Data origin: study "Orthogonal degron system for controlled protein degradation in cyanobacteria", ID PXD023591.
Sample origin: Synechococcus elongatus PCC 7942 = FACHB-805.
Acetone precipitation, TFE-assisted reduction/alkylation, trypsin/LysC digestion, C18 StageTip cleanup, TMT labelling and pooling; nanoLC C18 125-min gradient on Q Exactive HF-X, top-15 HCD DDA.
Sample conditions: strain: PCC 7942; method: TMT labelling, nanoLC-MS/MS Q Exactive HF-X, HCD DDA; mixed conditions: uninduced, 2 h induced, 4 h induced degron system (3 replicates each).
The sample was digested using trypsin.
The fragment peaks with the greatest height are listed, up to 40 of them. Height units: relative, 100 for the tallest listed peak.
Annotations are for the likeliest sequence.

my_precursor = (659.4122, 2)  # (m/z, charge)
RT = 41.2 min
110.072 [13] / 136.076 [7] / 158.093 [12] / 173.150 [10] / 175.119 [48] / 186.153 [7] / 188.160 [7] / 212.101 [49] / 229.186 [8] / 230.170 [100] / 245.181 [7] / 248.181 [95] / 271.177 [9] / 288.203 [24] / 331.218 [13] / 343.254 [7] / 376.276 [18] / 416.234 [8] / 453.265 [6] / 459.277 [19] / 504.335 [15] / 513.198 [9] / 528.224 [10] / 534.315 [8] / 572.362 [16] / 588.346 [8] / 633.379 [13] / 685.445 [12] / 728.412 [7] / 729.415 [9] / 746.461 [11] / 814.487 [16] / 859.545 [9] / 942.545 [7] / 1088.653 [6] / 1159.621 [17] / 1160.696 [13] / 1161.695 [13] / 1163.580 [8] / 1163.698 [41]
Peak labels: {"y1": 376.276, "y2": 504.335, "y3": 633.379, "y4": 746.461, "y5": 859.545, "b1": 331.218, "b2": 459.277, "b3": 572.362, "b4": 685.445, "b5": 814.487, "b6": 942.545, "tag ion": 230.170}
Shortlist: {"[TMT6plex]-TQLLEQK[TMT6plex]": "99%"}
Mods: a TMT 6/10/11-plex tag on the N-terminus and a TMT 6/10/11-plex tag on K7; Molecular formula: C53[13C]8H106N12[15N]2O17; Error: +2.2 ppm; Bonds covered: 6 of 6; Observed mass: 1316.810 Da